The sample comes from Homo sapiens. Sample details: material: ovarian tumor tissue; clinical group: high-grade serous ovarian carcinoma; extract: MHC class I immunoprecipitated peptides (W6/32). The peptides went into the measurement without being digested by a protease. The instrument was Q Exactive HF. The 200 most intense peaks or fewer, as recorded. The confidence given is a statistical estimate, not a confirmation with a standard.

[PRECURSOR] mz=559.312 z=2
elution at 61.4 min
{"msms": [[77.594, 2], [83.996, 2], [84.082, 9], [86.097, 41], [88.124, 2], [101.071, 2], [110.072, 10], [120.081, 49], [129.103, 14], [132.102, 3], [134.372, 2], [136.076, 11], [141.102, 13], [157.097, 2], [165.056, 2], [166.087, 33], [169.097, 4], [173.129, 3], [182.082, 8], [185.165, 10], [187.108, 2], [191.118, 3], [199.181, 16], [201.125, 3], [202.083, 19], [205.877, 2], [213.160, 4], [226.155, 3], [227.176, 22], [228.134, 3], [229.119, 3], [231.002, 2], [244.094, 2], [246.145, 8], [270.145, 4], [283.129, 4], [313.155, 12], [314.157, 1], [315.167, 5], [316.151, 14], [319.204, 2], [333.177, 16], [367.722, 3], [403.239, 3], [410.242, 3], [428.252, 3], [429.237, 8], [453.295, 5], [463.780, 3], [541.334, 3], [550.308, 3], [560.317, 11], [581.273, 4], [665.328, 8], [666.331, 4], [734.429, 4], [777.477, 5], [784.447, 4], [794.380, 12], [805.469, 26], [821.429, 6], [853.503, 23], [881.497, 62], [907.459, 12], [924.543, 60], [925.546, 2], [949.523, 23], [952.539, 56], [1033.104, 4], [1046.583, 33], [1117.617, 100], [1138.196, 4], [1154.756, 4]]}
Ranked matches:
* APKRPPSAFF (0.99)
Modifications: none
Share of listed intensity explained: 53%
Measured neutral mass: 1116.609 Da
Matched peaks:
166.087 → y1
313.155 → y2
665.328 → y6
821.429 → y7
949.523 → y8
1046.583 → y9
169.097 → b2
453.295 → b4
734.429 → b7
367.722 → b7(2+)
805.469 → b8
403.239 → b8(2+)
952.539 → b9
141.102 → a2
777.477 → a8
924.543 → a9
550.308 → prec-H2O(2+)
1117.617 → prec
84.082 → immonium K-NH3
120.081 → immonium F
314.157 → y2+i
666.331 → y6+i
925.546 → a9+i